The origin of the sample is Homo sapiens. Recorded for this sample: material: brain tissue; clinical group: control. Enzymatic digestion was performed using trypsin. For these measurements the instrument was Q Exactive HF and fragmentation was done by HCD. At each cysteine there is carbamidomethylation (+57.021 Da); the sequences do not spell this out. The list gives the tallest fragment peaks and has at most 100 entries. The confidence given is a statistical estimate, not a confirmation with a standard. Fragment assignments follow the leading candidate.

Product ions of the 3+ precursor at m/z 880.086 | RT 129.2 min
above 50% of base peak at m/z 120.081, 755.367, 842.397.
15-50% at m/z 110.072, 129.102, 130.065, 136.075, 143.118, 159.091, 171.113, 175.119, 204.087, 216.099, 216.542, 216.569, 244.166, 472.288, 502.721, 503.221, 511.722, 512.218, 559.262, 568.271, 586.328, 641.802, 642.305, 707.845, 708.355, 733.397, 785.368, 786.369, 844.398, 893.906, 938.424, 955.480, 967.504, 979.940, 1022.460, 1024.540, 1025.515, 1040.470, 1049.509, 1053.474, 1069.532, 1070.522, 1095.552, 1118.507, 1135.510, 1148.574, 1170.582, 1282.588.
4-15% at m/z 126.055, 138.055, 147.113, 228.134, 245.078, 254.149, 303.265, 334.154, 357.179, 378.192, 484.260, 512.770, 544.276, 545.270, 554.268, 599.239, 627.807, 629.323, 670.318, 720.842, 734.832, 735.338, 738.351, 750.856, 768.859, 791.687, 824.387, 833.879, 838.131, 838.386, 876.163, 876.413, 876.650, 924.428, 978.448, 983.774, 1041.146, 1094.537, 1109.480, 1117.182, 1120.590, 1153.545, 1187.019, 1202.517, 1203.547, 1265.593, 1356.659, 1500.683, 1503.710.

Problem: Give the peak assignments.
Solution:
  110.072 imm H
  120.081 imm F
  129.102 y1-H2O
  147.113 y1
  159.091 imm W
  216.099 internal-TN
  228.134 internal-IN
  244.166 y2
  334.154 internal-FW
  378.192 y8(2+)
  502.721 b10-H2O(2+)
  503.221 b10-NH3(2+)
  511.722 b10(2+)
  544.276 y6
  559.262 b11-H2O(2+)
  568.271 b11(2+)
  641.802 b12(2+)
  642.305 b12(2+) iso1
  670.318 y13-NH3(2+)
  734.832 b13(2+)
  735.338 b13(2+) iso1
  738.351 y8-NH3
  755.367 y8
  785.368 b14(2+)
  824.387 y9-H2O
  833.879 b15-NH3(2+)
  842.397 y9
  955.480 y10
  1022.460 b10
  1025.515 y19-H2O(2+)
  1069.532 y11
  1094.537 y20-NH3(2+)
  1118.507 b11-NH3
  1135.510 b11
  1153.545 y12-NH3
  1170.582 y12
  1265.593 b12-NH3
  1282.588 b12
  1356.659 y13
  1503.710 y14

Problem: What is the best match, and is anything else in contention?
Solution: FN(deam)GGGHINHSIFWTNLSPNGGGEPK
Confidence: highly likely

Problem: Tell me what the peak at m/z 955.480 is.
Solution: The peak at m/z 955.480 comes from y10, that is, the last 10 residues (LSPNGGGEPK), charge 1+.

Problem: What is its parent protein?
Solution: Superoxide dismutase [Mn], mitochondrial (SOD2, P04179), residues 90 to 114.

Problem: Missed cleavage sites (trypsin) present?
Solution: Count: 0.

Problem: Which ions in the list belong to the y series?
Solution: y1, y2, y6, y8, y9, y10, y11, y12, y13 and y14.